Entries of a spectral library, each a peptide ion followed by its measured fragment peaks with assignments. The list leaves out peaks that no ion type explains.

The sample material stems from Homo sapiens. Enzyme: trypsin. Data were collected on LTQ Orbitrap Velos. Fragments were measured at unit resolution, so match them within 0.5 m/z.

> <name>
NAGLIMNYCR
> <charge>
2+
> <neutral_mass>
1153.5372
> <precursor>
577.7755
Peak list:
(185.92;250) b2
(242.92;472) b3
(278.00;82) y2
(338.99;91) b4-NH3
(356.02;999) b4
(440.95;106) y3
(452.11;253) b5-NH3
(453.13;62) b5-NH3 isotope
(469.12;714) b5
(555.01;192) y4
(568.58;296) precursor-H2O++
(600.12;91) b6
(686.12;897) y5
(697.14;95) b7-NH3
(799.15;748) y6
(969.27;156) y8
Assignment confidence: secure, 99%

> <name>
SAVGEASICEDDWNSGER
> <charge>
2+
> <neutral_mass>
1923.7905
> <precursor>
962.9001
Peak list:
(361.10;44) y3
(426.08;35) b5-H2O
(444.10;59) b5
(448.10;128) y4
(497.13;96) b6-H2O
(515.11;75) b6
(562.16;235) y5
(563.11;54) y5 isotope
(584.15;70) b7-H2O
(602.15;70) b7
(687.19;26) a8
(697.22;264) b8-H2O
(698.17;103) b8-H2O isotope
(715.18;147) b8
(716.13;42) b8 isotope
(731.18;23) y6-NH3
(748.21;126) y6
(749.19;45) y6 isotope
(800.21;73) b9-H2O
(818.21;57) b9
(819.22;22) b9 isotope
(834.19;165) y15++
(863.20;142) y7
(864.10;71) y7 isotope
(883.94;343) y16++
(929.26;56) b10-H2O
(978.21;215) y8
(979.20;91) y8 isotope
(1062.18;81) b11
(1063.25;44) b11 isotope
(1107.22;216) y9
(1108.19;104) y9 isotope
(1177.27;87) b12
(1178.13;51) b12 isotope
(1192.22;66) y10-H2O
(1193.19;74) y10-NH3
(1194.17;33) y10-NH3 isotope
(1210.23;999) y10
(1211.22;620) y10 isotope
(1323.35;173) y11
(1324.30;144) y11 isotope
(1345.28;68) b13-H2O
(1346.23;38) b13-H2O isotope
(1410.36;325) y12
(1411.33;238) y12 isotope
(1459.37;27) b14-H2O
(1477.39;63) b14
(1478.31;40) b14 isotope
(1481.34;188) y13
(1482.36;131) y13 isotope
(1547.37;31) b15-NH3
(1750.46;53) b17
(1751.56;23) b17 isotope
Assignment confidence: secure, 99%

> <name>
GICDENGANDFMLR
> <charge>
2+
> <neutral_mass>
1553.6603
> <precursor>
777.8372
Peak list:
(288.02;135) y2
(419.08;365) y3
(500.04;126) b5-H2O
(566.08;101) y4
(615.07;98) b6-NH3
(681.13;258) y5
(682.10;125) y5 isotope
(693.11;505) y12++
(743.16;156) b8-NH3
(760.15;906) b8
(768.74;650) precursor-H2O++
(795.20;396) y6
(1037.30;405) y9
(1038.21;292) y9 isotope
(1118.19;113) b11-H2O
(1119.32;139) b11-NH3
(1136.38;179) b11
(1137.19;121) b11 isotope
(1166.29;131) y10
(1239.36;999) a12
(1352.43;905) a13
Assignment confidence: secure, 99%

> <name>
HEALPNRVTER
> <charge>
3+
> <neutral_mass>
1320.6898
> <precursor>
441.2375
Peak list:
(174.99;67) y1
(220.94;20) y5+++
(239.00;22) a2
(248.95;75) b2-H2O
(267.01;181) b2
(435.33;115) precursor-H2O+++
(451.09;38) b4
(452.17;12) b4 isotope
(492.67;47) y8++
(504.20;23) y4
(528.40;999) y9++
(574.22;180) b10++
(592.71;647) y10++
Assignment confidence: secure, 99%

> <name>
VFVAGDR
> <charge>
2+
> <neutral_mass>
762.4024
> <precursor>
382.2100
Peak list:
(218.98;167) a2
(246.98;607) b2
(346.04;223) b3
(347.00;261) y3
(373.01;28) precursor-H2O++
(417.11;176) b4
(418.05;326) y4
(419.00;73) y4 isotope
(517.14;999) y5
(518.07;270) y5 isotope
(589.13;10) b6
(664.10;26) y6
(665.18;13) y6 isotope
Assignment confidence: secure, 98%